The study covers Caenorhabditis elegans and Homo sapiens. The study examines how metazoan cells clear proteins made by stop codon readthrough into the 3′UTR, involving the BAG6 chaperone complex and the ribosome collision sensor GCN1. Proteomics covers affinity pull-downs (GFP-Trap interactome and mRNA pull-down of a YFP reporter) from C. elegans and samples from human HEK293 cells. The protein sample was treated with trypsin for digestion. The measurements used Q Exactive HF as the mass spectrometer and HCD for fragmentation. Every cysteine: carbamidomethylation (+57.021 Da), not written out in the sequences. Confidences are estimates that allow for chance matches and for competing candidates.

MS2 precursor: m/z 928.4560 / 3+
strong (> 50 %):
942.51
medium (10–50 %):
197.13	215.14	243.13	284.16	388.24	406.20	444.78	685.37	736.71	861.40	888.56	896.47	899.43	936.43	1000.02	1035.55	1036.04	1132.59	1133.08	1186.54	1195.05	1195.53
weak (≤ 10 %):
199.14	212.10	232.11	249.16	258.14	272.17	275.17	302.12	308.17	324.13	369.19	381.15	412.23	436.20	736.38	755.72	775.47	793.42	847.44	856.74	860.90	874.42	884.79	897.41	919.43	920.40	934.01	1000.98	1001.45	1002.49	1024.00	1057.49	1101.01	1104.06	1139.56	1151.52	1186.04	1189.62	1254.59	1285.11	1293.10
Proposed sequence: VVPVSTSLESNESSIDHFSENLHQK
Confidence: 90%
Other candidates: none
Mods: none | Chemical formula: C119H187N33O44 | Monoisotopic mass: 2782.3410 Da | Mass error: +1.9 ppm | Intensity explained: 15% | Bond coverage: 9 of 24 | Residues whose order the peaks leave open: P3-V4, S5-T6, L8-E9, S10-I15, H17-L22, Q24-K25
Fragment matches:
199.14: b2+
258.14: y2-NH3+
275.17: y2+
412.23: y3+
936.43: y16++
1057.49: y18++
1101.01: y19++
1139.56: y9+
1186.04: y21-H2O++
1186.54: y21-NH3++
1195.05: y21++
1254.59: y10+
1293.10: y23++